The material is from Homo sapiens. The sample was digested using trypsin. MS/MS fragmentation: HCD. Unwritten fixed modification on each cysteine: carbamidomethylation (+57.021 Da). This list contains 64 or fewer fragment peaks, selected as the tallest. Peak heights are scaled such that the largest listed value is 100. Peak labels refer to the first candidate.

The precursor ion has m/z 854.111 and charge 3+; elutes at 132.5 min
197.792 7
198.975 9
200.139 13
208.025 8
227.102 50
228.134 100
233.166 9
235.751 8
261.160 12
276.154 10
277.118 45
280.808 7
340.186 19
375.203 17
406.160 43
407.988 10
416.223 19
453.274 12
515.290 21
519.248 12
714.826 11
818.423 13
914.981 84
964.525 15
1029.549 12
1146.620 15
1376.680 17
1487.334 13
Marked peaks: a2 = 200.14, internal PE = 227.10, b2 = 228.13, internal LF-CO = 233.17, internal LF = 261.16, y2 = 276.15, internal FE = 277.12, internal PEL = 340.19, b3 = 375.20, internal FEE = 406.16, internal LFEE = 519.25, y15^2 = 914.98, y16^2 = 964.53, y9 = 1146.62, y11 = 1376.68
Sequence: [Carbamyl]-ALFEEVPELLTEAEKKEWVEK
Match confidence: 0.90
Modified residues: carbamylation on the N-terminus
Elemental formula: C117H182N26O38
Calculated mass: 2559.3108 Da
Explained intensity: 76%
From protein: Bifunctional purine biosynthesis protein ATIC (ATIC, P31939)
Protein positions: 510-530
Precursor neutral mass: 2559.311 Da